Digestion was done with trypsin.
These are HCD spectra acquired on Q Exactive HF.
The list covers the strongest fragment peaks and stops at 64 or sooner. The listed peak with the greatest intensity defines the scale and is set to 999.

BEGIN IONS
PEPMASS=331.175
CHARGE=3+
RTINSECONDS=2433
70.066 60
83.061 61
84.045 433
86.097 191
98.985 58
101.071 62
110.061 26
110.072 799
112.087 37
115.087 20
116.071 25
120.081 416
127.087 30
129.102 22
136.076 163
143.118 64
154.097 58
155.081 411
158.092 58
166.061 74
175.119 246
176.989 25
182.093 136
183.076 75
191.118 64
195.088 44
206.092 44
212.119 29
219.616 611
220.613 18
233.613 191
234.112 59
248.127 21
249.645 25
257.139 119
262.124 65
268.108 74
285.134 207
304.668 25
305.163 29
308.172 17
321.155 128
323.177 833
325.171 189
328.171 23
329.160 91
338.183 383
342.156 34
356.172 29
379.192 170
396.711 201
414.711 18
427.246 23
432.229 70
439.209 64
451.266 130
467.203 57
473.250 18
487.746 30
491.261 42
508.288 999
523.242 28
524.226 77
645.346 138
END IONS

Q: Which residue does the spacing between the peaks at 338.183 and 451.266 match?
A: Difference 113.083, in line with leucine or isoleucine (L/I) (residue mass 113.084).

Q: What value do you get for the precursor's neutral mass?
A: 990.503 Da; that is (m/z − 1.00728) times 3.

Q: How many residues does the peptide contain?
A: Residues: 8.

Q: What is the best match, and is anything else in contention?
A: QAFHGLYR (99%)

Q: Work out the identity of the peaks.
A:
| m/z | ion |
|---|---|
| 84.045 | Q-NH3 immonium |
| 86.097 | L/I immonium |
| 101.071 | a_1 |
| 110.072 | H immonium |
| 112.087 | R-NH3 immonium |
| 120.081 | F immonium |
| 136.076 | Y immonium |
| 158.092 | y_1-NH3 |
| 175.119 | y_1 |
| 182.093 | b_2-H2O |
| 183.076 | b_2-NH3 |
| 195.088 | HG internal |
| 233.613 | b_4-H2O²⁺ |
| 257.139 | FH-CO internal |
| 262.124 | b_5-H2O²⁺ |
| 285.134 | FH internal |
| 308.172 | HGL internal |
| 321.155 | y_2-NH3 |
| 323.177 | y_5²⁺ |
| 325.171 | precursor-H2O³⁺ |
| 329.160 | b_3-H2O |
| 338.183 | y_2 |
| 342.156 | FHG internal |
| 356.172 | AFH internal |
| 396.711 | y_6²⁺ |
| 432.229 | y_7²⁺ |
| 451.266 | y_3 |
| 467.203 | b_4-NH3 |
| 491.261 | y_4-NH3 |
| 508.288 | y_4 |
| 523.242 | b_5-H2O |
| 524.226 | b_5-NH3 |
| 645.346 | y_5 |

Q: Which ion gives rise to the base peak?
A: At m/z 508.288: y_4, corresponding to the last 4 residues (GLYR), charge 1+.

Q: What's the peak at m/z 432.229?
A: m/z 432.229 is y_7²⁺: the last 7 residues (AFHGLYR), charge 2+.

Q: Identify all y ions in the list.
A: y1, y2, y3, y4, y5, y6 and y7.